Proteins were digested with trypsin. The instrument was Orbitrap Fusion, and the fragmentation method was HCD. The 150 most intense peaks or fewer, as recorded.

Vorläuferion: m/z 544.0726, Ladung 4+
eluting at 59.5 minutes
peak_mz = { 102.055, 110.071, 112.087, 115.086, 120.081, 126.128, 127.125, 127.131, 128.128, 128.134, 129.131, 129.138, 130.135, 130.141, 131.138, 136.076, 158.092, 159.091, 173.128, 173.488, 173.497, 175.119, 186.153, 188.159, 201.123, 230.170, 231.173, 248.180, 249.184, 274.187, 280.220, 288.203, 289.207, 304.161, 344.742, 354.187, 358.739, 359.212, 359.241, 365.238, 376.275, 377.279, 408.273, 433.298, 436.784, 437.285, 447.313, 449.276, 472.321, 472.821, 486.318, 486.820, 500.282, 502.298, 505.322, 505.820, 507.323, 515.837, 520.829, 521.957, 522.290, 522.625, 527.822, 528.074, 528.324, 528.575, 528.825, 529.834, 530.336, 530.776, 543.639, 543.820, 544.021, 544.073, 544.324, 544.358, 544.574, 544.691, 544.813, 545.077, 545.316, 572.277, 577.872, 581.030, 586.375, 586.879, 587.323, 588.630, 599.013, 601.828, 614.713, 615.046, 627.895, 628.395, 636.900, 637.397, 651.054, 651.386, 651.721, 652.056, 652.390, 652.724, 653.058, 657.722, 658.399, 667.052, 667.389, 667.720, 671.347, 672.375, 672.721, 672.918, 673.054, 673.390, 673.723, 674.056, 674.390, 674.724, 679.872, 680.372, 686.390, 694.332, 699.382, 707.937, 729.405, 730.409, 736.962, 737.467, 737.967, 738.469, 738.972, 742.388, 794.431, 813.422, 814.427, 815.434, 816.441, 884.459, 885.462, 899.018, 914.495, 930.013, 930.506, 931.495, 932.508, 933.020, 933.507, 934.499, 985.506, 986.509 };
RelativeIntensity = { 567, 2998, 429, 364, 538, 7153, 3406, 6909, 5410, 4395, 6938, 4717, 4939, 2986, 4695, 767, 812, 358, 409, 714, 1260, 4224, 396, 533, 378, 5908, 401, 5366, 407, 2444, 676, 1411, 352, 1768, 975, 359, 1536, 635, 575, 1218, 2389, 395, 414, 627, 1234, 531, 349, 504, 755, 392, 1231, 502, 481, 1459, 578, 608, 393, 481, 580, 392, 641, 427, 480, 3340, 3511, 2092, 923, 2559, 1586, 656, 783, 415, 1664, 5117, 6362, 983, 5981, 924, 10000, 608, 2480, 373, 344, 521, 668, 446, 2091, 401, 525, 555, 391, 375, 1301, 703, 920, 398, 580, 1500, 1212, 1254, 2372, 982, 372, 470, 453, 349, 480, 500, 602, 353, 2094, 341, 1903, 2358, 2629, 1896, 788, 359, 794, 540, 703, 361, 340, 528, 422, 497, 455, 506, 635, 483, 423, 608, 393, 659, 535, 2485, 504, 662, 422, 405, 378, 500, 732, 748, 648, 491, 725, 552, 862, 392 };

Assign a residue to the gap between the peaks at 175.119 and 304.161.
The gap comes to 129.042. The residue that fits is glutamate (E), residue mass 129.043.

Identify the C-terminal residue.
R (arginine).

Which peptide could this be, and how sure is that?
[TMT6plex]-K[TMT6plex]EVGVSITAAAVREER (confident)

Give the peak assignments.
y1+ at 175.12 | y2+ at 304.16 | y11++ at 601.83 | y13++ at 679.87 | y14++ at 729.41 | b2++ at 358.74 | b3++ at 408.27 | b4++ at 436.78 | b5++ at 486.32 | b6++ at 529.83 | b7++ at 586.38 | b8++ at 636.90 | b10++ at 707.94 | b13+++ at 581.03 | b15+++ at 667.05 | y1-NH3+ at 158.09 | y4-NH3+ at 572.28 | y5-NH3+ at 671.35 | y6-NH3+ at 742.39 | y7-NH3+ at 813.42 | y8-NH3+ at 884.46 | y9-NH3+ at 985.51 | b6-H2O++ at 520.83 | b8-H2O++ at 627.90 | prec++++ at 544.07 | Imm-E at 102.06 | Imm-R-NH3 at 112.09 | intact tag at 230.17 | reporter at 126.13 | reporter at 127.13 | reporter at 127.13 | reporter at 128.13 | reporter at 128.13 | reporter at 129.13 | reporter at 129.14 | reporter at 130.14 | reporter at 130.14 | reporter at 131.14 | intact tag isotope at 231.17 | b2++ isotope at 359.24 | b4++ isotope at 437.29 | b5++ isotope at 486.82 | b6++ isotope at 530.34 | prec++++ isotope at 544.32 | prec++++ 2nd isotope at 544.57 | b7++ isotope at 586.88 | b8-H2O++ isotope at 628.40 | b8++ isotope at 637.40 | b15+++ isotope at 667.39 | b15+++ 2nd isotope at 667.72 | y13++ isotope at 680.37 | y7-NH3+ isotope at 814.43 | y8-NH3+ isotope at 885.46 | y9-NH3+ isotope at 986.51

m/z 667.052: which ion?
The peak at m/z 667.052 is assigned to b15+++, which represents the first 15 residues (KEVGVSITAAAVREE), charge 3+.